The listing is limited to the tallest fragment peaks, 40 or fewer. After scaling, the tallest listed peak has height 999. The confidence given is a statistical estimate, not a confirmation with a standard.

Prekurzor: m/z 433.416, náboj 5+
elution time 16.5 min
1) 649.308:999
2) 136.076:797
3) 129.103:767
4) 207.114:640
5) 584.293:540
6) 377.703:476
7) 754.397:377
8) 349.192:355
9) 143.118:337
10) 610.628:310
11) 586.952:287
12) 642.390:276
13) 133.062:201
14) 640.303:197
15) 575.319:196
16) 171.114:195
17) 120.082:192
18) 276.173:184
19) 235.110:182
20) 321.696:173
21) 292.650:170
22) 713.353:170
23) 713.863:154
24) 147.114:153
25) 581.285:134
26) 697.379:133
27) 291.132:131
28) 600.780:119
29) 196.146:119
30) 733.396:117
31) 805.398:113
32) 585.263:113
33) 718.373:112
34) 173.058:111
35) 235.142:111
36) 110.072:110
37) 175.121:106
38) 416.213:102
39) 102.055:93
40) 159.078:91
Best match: AYVAGEFKPGGGSHSGRDWGK, 90%
PTMs: none | Chemical formula: C96H139N29O29 | Theoretical neutral mass: 2162.0293 Da | Explained intensity: 59% | Backbone bonds with an ion: 9 of 20
Peaks accounted for: 102.055 imm(E); 110.072 imm(H); 120.082 imm(F); 129.103 y1-H2O; 136.076 imm(Y); 143.118 internal-VA-CO; 147.114 y1; 171.114 internal-VA; 207.114 a2; 235.110 b2; 276.173 internal-FK; 586.952 y17^3+; 600.780 y12^2+; 610.628 y18^3+; 640.303 y13-H2O^2+; 649.308 y13^2+; 713.353 y14^2+; 718.373 y6; 805.398 y7

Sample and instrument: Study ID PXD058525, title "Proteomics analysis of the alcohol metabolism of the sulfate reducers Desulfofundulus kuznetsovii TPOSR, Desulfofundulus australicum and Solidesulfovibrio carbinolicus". Experimental condition: material: cells; genotype: wild type; treatment: electron donor: methanol; dose: 20 mM; medium: sulfate basal medium with cobalt and vitamin B12; time: mid-exponential phase. The digestion used trypsin. The mass spectrometer used was Orbitrap Exploris 480, with HCD as the fragmentation method.